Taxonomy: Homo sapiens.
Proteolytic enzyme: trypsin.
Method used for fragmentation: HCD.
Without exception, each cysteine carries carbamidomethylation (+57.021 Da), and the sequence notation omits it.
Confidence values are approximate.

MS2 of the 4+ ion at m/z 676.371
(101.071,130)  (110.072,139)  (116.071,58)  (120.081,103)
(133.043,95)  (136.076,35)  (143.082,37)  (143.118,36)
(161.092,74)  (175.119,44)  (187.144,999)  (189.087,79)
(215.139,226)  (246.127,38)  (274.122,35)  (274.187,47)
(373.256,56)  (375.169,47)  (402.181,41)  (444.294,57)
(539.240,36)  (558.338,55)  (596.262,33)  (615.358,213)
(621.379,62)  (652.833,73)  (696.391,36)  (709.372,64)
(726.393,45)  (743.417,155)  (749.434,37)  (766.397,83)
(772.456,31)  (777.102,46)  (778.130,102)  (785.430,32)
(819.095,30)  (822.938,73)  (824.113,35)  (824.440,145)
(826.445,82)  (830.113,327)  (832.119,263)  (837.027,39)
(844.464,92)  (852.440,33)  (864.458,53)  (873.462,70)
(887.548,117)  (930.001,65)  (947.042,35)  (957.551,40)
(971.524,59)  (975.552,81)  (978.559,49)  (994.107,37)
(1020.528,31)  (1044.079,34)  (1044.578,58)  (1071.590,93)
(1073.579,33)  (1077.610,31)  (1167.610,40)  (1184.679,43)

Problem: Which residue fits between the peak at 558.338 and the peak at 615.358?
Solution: The spacing comes out at 57.020. That corresponds to glycine (G), residue mass 57.021.

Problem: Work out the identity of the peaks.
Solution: 101.07 [imm(Q)] | 110.07 [imm(H)] | 120.08 [imm(F)] | 133.04 [imm(C(cam))] | 175.12 [y1] | 187.14 [a2] | 215.14 [b2] | 246.13 [internal LC-CO] | 274.12 [internal LC] | 274.19 [y2] | 373.26 [y3] | 375.17 [b3] | 402.18 [internal CLQ] | 444.29 [y4] | 539.24 [internal CLQH] | 558.34 [y5] | 615.36 [y6] | 696.39 [y19+++] | 726.39 [y7-NH3] | 743.42 [y7] | 785.43 [y14++] | 830.11 [y22+++] | 844.46 [y8] | 864.46 [b15-H2O++] | 873.46 [b15++] | 930.00 [b16++] | 947.04 [y17++] | 957.55 [y9] | 971.52 [b17-H2O++] | 975.55 [y18++] | 1020.53 [b9] | 1044.08 [y19++] | 1044.58 [y19++ 13C] | 1071.59 [y10] | 1184.68 [y11]

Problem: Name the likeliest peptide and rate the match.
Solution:
1) TLCLQHGPLITFHLNLTQGNAVVR, very strong, 99%